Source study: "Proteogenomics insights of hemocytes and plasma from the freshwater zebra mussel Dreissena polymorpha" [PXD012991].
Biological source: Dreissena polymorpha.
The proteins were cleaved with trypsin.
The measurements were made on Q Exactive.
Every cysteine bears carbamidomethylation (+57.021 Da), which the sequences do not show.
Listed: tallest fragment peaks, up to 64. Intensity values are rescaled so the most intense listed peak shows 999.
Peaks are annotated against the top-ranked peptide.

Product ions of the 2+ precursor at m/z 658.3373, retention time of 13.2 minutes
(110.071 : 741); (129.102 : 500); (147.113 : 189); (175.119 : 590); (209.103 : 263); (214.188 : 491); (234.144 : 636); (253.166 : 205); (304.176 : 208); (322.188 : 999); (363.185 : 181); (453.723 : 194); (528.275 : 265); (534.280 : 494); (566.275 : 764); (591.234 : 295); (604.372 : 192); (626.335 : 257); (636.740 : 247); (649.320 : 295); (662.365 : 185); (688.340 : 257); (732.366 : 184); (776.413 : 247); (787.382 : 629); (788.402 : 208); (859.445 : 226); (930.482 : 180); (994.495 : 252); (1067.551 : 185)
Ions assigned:
* 147.113 = y1 +K
* 234.144 = y2 +S
* 363.185 = y3 +E
* 604.372 = y5 +KI
* 776.413 = y7 +GD
* 994.495 = y9 +AM(ox)
* 566.275 = y10^2 +H
* 322.188 = b3 +AIH
* 129.102 = y1-18
* 453.723 = y8-17^2
* 1067.551 = y10-64
* 534.280 = y10-64^2
* 304.176 = b3-18
* 626.335 = p-64^2
* 649.320 = p-18^2
* 209.103 = HA internal
* 110.071 = imm(H)
Peptide: AIHAM(ox)GDKIESK 99%
Mods: oxidation on M5 | Elemental formula: C55H94N16O19S | Monoisotopic mass: 1314.6602 Da | Mass error: -0.1 ppm | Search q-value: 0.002 | Protein match: Propionyl-CoA carboxylase alpha chain, mitochondrial (DPMN_138067, A0A9D4JEA1) | Position in protein: 141-152 | Taxon: Dreissena polymorpha